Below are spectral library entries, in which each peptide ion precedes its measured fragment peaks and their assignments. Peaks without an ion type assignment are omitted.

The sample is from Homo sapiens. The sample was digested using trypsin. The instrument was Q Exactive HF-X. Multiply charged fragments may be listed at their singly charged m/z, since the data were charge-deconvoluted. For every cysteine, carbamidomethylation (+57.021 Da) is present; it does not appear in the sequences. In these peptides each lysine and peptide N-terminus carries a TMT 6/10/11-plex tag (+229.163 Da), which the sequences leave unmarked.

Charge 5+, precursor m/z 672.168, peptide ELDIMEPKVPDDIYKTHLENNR
102.055   18.4 (imm(E))
104.053   20.8 (imm(M))
110.072   61.5 (imm(H))
136.076   21.3 (imm(Y))
175.120   30.7 (y1)
230.171   100.0 (tag ion)
328.115   6.8 (int PDD)
359.214   7.6 (b1)
403.206   6.9 (y3)
554.388   7.5 (int PKV)
587.326   56.9 (b3)
645.333   10.7 (y5)
700.410   32.5 (b4)
831.449   9.1 (b5)
1240.700   6.9 (y8)
1403.756   10.3 (y9)
1414.804   17.2 (b8)
1513.877   7.7 (b9)
1516.845   12.3 (y10)
1631.870   8.3 (y11)
1843.952   27.1 (y13)
2397.335   24.8 (y16)
Probability: 99%

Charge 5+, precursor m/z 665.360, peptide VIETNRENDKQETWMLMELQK
101.071   5.9 (imm(Q))
102.055   11.3 (imm(E))
104.053   22.2 (imm(M))
159.092   20.4 (imm(W))
230.171   46.4 (tag ion)
244.158   5.9 (y2-NH3²⁺)
261.091   7.8 (int ME)
329.240   6.7 (b1)
376.277   71.8 (y1)
487.309   19.5 (y2-NH3)
504.336   55.6 (y2)
617.421   23.4 (y3)
746.463   10.6 (y4)
877.505   4.5 (y5)
1300.673   18.2 (b9)
1657.930   4.7 (b10)
1785.991   7.7 (b11)
1887.040   4.9 (a12)
1915.035   23.9 (b12)
1988.087   9.4 (a13)
1998.072   14.5 (b13-H2O)
2016.081   41.8 (b13)
2174.166   52.8 (a14)
2184.150   13.4 (b14-H2O)
2202.161   79.5 (b14)
2305.208   33.1 (a15)
2316.191   4.6 (b15-NH3)
2333.203   100.0 (b15)
2418.291   11.3 (a16)
2446.288   53.3 (b16)
2577.326   13.0 (b17)
2706.370   15.3 (b18)
Probability: 99%